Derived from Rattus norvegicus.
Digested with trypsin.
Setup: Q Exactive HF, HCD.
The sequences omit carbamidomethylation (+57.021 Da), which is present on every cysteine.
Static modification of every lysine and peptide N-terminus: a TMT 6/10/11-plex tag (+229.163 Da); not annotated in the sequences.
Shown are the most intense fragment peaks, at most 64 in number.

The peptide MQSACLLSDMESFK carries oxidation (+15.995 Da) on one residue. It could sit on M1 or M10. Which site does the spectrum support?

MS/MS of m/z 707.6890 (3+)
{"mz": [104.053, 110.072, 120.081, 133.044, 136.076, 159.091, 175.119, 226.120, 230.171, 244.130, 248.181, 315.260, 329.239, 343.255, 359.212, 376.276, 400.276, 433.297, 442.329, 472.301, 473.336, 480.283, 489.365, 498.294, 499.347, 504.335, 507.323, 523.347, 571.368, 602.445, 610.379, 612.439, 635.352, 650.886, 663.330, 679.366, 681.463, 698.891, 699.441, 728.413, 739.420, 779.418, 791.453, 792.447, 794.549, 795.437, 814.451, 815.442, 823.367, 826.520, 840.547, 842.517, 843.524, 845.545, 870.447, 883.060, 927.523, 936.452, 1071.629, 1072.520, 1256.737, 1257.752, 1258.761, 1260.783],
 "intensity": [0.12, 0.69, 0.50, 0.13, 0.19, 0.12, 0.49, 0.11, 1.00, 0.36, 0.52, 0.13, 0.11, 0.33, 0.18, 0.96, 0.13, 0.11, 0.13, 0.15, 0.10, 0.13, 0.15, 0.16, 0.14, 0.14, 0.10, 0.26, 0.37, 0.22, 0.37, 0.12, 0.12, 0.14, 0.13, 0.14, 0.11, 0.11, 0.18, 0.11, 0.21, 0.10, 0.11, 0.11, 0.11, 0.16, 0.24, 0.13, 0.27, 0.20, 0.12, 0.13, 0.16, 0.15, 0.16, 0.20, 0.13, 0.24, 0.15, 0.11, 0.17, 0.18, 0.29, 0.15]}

Checked against b4 at 663.330, b5 at 823.367 and b6 at 936.452: M1 fits, no fit for M10. It sits on M1: M(ox)QSACLLSDMESFK.

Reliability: 99%
Fragment annotation:
whole tag 230.171
y1 376.276
F immonium 120.081
y3 610.379
b5 823.367
y2 523.347
b6 936.452
y4 739.420
C(cam) immonium 133.044
b4 663.330
M immonium 104.053
y7 1072.520